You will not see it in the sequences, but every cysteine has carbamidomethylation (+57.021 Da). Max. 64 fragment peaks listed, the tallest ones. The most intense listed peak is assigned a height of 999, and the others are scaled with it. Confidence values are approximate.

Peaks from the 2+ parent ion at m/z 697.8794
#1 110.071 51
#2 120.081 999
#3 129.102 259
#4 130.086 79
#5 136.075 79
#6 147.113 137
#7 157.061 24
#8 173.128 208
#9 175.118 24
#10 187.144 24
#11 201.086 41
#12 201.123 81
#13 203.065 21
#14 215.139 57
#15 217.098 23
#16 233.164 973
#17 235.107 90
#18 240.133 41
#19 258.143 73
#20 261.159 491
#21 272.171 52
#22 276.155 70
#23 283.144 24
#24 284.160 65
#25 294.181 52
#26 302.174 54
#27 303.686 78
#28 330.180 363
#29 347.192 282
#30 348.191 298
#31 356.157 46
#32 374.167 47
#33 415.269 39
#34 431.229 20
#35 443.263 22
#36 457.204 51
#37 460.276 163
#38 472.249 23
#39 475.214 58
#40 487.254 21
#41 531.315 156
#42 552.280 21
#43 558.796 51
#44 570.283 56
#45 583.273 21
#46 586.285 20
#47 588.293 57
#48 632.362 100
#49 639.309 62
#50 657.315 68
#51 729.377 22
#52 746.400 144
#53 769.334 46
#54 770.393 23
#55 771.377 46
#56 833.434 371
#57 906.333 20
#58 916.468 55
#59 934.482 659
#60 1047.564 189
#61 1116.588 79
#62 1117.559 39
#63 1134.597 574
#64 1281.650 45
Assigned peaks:
147.113	y1 +K
276.155	y2 +E
347.192	y3 +A
460.276	y4 +I
531.315	y5 +A
632.362	y6 +T
746.400	y7 +N
833.434	y8 +S
934.482	y9 +T
1047.564	y10 +L
1134.597	y11 +S
261.159	b2 +LF
348.191	b3 +S
129.102	y1-H2O
130.086	y1-NH3
258.143	y2-H2O
729.377	y7-NH3
916.468	y9-H2O
1116.588	y11-H2O
558.796	y11-H2O 2+
330.180	b3-H2O
443.263	b4-H2O
233.164	a2
173.128	SL-CO internal
187.144	LT-CO internal
201.086	AE internal
201.123	SL internal
215.139	LT internal
217.098	FS-H2O internal
235.107	FS internal
374.167	SNTA internal
120.081	imm(F)
Shortlist:
1. LFSLTSNTAIAEK - 99%
Mods: none; Monoisotopic mass: 1393.7453 Da; Explained intensity: 84%; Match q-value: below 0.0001

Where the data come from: Sampled organism(s): Streptococcus mutans serotype C. Recorded for this sample: material: cytoplasmic membrane; medium: Terleckyj defined medium; genotype: wild type. Enzyme: trypsin. Analysis was carried out on Q Exactive HF.